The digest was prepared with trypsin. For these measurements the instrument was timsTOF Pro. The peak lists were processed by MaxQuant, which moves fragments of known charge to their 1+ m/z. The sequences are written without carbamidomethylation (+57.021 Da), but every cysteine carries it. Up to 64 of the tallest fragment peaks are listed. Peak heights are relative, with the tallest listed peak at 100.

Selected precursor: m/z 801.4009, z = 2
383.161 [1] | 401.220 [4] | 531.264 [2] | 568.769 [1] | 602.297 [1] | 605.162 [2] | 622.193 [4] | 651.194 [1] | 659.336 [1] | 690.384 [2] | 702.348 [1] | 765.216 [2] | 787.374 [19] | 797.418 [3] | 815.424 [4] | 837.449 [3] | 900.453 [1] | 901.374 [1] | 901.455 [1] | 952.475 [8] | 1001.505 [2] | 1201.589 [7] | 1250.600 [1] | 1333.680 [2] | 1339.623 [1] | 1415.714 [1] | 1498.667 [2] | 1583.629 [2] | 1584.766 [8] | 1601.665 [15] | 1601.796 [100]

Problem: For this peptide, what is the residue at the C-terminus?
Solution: Tyrosine [Y].

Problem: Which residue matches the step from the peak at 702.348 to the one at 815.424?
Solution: Peak-to-peak difference 113.076; matches leucine or isoleucine (L/I), residue mass 113.084.

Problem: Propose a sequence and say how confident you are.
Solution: {"WK(hib)EATIPGHLNSY": "fairly high"}

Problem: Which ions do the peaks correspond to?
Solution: y3 (383.161) | b2 (401.220) | b5 (702.348) | y7 (787.374) | b6-H2O (797.418) | b6 (815.424) | y8 (900.453) | y8 isotope (901.455) | b8-NH3 (952.475) | y9 (1001.505) | y11 (1201.589) | b11 (1333.680) | y12 (1415.714) | precursor (1601.796)

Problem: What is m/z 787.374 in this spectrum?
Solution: m/z 787.374 represents y7, namely the last 7 residues (PGHLNSY), charge 1+.

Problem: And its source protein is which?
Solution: Fibronectin (Fn1, P11276), residues 654 to 666.